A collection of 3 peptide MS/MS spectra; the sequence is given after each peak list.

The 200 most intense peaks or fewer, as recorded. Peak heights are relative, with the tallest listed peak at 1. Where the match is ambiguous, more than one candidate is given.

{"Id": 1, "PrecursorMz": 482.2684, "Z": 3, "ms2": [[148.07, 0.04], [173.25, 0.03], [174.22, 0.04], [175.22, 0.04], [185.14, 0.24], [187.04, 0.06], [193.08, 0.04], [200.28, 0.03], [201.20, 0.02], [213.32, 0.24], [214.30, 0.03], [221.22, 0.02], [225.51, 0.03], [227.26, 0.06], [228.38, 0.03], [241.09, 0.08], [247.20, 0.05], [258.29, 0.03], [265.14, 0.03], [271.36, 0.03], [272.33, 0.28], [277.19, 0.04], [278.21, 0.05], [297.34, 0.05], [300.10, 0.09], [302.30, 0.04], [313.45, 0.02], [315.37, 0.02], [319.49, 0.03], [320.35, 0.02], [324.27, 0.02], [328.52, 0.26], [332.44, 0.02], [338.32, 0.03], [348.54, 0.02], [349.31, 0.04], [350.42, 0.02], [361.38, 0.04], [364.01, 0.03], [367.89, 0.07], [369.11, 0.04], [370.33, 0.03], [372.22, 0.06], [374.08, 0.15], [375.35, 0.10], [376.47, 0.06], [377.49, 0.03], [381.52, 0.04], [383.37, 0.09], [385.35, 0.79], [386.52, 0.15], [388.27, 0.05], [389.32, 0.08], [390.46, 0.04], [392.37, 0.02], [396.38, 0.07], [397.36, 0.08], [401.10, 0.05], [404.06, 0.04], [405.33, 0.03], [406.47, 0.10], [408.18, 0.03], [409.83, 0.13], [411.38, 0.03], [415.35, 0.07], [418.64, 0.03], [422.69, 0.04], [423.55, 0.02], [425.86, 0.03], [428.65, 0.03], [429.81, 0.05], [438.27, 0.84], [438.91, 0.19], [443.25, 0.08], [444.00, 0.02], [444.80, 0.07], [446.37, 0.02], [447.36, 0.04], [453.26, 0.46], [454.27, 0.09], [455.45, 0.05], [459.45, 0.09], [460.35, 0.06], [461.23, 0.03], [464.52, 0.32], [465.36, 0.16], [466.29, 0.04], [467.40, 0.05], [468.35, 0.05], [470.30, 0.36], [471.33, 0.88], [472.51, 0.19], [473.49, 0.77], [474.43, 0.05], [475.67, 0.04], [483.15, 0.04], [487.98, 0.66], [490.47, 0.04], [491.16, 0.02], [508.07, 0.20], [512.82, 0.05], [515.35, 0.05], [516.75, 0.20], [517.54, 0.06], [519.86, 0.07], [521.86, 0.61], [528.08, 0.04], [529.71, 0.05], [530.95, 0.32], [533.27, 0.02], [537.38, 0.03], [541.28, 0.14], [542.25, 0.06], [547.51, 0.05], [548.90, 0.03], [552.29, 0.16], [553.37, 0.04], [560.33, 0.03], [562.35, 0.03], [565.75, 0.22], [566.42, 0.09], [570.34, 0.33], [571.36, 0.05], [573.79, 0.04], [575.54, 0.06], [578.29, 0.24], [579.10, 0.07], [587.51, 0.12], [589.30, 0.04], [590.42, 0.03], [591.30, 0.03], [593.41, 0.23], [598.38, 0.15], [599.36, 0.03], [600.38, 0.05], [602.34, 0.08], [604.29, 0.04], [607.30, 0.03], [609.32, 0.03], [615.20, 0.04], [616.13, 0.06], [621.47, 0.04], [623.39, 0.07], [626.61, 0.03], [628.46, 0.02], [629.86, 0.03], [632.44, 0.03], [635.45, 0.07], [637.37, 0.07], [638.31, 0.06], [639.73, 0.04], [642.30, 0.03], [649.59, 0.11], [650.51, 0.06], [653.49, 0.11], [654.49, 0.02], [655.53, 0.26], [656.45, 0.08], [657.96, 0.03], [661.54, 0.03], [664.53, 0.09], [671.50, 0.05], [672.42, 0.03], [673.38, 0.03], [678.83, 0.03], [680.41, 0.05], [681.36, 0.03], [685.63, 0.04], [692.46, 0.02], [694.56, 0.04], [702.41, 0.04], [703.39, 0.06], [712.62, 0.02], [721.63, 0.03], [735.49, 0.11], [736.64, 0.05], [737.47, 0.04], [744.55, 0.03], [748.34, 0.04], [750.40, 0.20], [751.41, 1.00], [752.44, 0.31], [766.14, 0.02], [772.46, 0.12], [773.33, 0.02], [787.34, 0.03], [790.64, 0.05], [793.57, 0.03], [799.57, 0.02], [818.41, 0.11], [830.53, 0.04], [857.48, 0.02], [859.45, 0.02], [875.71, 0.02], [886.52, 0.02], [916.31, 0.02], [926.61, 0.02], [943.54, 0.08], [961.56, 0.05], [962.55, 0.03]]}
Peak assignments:
- 175.22: y1 +R
- 272.33: y2 +P
- 385.35: y3 +I
- 541.28: y5 +GV
- 598.38: y6 +G
- 655.53: y7 +G
- 328.52: y7 2+
- 818.41: y8 +Y
- 409.83: y8 2+
- 438.27: y9 2+ +G
- 487.98: y10 2+ +V
- 471.33: b6
- 570.34: b7 +V
- 961.56: b12
- 530.95: b13 2+ +V
- 587.51: b14 2+ +I
- 772.46: b9-H2O
- 521.86: b13-H2O 2+
- 386.52: y3 isotope
- 472.51: b6 isotope
- 542.25: y5 isotope
- 571.36: b7 isotope
- 599.36: y6 isotope
- 656.45: y7 isotope
- 773.33: b9-H2O isotope
- 962.55: b12 isotope
Peptide candidates:
#1 GGTVGVVGYGGGVIPR (prob. 99%)
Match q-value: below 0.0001 | Stretches of unproven order: G1-V6

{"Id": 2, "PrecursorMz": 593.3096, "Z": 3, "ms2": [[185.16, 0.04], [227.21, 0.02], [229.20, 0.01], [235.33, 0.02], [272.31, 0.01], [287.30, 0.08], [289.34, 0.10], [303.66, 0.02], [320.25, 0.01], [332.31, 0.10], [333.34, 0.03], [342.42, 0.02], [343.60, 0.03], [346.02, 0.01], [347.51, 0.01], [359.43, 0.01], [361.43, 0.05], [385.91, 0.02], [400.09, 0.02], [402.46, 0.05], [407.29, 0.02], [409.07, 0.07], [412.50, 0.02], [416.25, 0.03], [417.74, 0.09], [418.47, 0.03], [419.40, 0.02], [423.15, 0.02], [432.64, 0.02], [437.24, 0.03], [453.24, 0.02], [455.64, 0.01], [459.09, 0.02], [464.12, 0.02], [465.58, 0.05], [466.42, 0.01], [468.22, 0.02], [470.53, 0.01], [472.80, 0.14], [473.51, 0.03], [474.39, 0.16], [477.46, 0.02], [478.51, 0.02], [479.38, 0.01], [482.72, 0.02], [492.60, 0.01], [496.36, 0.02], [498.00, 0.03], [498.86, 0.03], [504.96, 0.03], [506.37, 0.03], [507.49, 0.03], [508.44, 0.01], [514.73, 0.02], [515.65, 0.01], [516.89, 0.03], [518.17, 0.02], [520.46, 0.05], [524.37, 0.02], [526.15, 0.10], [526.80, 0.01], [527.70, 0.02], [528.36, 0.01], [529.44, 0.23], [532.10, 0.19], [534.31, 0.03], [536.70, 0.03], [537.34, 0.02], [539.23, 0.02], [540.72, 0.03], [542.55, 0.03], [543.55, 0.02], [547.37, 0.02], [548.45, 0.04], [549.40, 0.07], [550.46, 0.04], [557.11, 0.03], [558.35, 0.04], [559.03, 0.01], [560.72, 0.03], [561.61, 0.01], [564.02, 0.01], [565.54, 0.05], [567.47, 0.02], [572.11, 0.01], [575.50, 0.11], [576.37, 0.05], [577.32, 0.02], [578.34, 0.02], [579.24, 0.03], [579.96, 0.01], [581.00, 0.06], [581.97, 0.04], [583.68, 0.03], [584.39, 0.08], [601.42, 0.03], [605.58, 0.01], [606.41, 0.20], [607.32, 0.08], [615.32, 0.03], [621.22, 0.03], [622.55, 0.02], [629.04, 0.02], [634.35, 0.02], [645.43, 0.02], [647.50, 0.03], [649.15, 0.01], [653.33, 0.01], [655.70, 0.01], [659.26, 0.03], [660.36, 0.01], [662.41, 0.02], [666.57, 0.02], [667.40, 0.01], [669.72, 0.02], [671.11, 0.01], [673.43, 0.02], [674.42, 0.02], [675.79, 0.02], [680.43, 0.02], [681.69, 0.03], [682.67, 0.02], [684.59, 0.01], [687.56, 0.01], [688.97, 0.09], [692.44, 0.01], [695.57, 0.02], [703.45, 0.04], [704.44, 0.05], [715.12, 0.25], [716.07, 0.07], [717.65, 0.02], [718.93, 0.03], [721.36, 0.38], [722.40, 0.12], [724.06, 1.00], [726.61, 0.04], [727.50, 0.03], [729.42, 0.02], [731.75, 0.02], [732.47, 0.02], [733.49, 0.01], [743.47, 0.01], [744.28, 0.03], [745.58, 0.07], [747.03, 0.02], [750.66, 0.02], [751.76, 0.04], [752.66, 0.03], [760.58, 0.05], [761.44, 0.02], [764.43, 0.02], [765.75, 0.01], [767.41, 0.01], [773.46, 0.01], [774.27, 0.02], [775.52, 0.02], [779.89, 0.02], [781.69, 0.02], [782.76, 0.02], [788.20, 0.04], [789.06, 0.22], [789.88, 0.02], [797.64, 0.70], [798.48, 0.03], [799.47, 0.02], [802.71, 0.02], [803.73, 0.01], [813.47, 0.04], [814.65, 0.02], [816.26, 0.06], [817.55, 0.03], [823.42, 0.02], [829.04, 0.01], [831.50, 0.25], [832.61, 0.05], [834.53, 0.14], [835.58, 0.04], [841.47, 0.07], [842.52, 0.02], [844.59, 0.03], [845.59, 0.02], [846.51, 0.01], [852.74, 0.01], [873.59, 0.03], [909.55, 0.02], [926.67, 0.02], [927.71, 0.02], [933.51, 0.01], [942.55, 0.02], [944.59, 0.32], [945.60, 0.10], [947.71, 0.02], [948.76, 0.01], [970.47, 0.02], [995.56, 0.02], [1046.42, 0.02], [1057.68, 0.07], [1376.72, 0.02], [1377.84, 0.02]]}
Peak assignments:
- 289.34: y2 +NR
- 549.40: y4 +M[Oxidation]L
- 606.41: y5 +G
- 721.36: y6 +D
- 834.53: y7 +I
- 417.74: y7 2+
- 474.39: y8 2+ +L
- 724.06: y13 2+
- 797.64: y14 2+ +F
- 185.16: b2 +AL
- 332.31: b3 +F
- 558.35: b5 +PE
- 732.47: b7 +SS
- 831.50: b8 +V
- 944.59: b9 +L
- 472.80: b9 2+
- 1057.68: b10 +I
- 529.44: b10 2+
- 1376.72: b13 +DGM[Oxidation]
- 688.97: b13 2+
- 703.45: y6-H2O
- 715.12: y13-H2O 2+
- 607.32: y5 isotope
- 722.40: y6 isotope
- 733.49: b7 isotope
- 832.61: b8 isotope
- 835.58: y7 isotope
- 945.60: b9 isotope
- 1377.84: b13 isotope
Peptide candidates:
#1 ALFPESSVLIDGM[Oxidation]LNR (prob. 99%)
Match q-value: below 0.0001 | Stretches of unproven order: A1-L2, P4-E5, N15-R16

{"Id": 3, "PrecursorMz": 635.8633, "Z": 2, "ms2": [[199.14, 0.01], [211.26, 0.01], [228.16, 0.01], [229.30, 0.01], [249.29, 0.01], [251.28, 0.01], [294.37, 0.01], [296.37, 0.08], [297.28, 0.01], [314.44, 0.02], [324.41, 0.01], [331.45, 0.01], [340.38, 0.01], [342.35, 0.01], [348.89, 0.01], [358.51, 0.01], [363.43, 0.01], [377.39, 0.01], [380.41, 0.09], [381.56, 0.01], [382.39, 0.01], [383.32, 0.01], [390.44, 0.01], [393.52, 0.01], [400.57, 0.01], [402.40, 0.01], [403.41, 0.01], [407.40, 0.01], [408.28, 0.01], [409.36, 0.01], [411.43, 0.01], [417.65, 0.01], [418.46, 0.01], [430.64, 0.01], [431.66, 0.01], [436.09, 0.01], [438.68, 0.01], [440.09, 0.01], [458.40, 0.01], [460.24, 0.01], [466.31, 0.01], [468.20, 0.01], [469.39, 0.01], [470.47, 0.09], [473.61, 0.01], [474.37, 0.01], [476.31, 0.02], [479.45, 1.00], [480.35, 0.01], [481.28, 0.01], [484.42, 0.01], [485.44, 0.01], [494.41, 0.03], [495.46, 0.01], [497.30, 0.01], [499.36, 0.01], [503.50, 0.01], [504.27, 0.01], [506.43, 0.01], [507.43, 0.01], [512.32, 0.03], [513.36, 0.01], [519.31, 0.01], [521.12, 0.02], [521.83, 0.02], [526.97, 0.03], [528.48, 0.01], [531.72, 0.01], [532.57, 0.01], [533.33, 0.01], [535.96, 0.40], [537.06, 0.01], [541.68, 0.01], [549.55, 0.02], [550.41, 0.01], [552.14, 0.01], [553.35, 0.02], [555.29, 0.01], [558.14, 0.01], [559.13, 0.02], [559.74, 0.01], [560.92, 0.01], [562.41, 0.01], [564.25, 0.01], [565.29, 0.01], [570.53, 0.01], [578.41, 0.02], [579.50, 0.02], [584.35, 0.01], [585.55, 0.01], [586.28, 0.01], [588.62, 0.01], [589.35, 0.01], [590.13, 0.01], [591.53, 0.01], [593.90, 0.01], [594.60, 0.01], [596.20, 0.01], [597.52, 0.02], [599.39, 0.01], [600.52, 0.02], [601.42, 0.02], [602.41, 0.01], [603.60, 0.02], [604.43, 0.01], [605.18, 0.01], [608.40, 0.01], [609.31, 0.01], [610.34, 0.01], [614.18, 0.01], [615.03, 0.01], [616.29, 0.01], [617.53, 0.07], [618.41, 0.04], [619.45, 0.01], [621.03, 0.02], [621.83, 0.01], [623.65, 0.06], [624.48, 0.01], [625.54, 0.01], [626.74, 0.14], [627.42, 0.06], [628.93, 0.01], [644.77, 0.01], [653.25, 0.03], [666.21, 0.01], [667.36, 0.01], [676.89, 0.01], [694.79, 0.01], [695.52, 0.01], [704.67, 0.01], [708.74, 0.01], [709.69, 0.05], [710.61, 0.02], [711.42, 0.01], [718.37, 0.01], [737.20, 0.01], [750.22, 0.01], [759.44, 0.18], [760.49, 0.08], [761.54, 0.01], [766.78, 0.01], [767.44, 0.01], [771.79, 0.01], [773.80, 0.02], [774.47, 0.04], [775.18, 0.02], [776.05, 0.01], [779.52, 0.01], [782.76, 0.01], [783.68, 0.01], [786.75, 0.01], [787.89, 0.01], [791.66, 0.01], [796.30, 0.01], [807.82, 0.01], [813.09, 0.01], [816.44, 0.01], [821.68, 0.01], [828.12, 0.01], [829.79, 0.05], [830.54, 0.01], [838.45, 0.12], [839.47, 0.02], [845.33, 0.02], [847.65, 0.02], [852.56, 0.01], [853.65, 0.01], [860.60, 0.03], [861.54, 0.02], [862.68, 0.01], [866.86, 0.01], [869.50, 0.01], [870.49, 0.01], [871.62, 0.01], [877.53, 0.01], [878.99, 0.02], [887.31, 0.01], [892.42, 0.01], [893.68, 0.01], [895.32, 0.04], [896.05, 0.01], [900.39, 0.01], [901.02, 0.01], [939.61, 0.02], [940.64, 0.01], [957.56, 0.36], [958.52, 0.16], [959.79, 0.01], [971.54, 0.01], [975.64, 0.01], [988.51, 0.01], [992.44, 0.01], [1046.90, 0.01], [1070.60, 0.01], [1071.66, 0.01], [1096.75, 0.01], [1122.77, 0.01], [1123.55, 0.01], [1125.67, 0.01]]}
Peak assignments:
- 549.55: y5
- 759.44: y7 +PI
- 380.41: y7 2+
- 860.60: y8 +T
- 957.56: y9 +P
- 479.45: y9 2+
- 535.96: y10 2+ +L
- 512.32: b5
- 470.47: y9-H2O 2+
- 296.37: b3-H2O
- 494.41: b5-H2O
- 626.74: precursor-H2O 2+
- 495.46: b5-H2O isotope
- 513.36: b5 isotope
- 550.41: y5 isotope
- 760.49: y7 isotope
- 958.52: y9 isotope
Peptide candidates:
#1 ISLPTPIM[Oxidation]AGVR (prob. 99%)
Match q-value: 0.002 | Stretches of unproven order: I1-S2, P6-I7, M8-R12

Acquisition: Species in the dataset: Bathymodiolus thermophilus and Bathymodiolus azoricus. Digestion enzyme: trypsin. Fragments were measured at unit resolution, so match them within 0.5 m/z.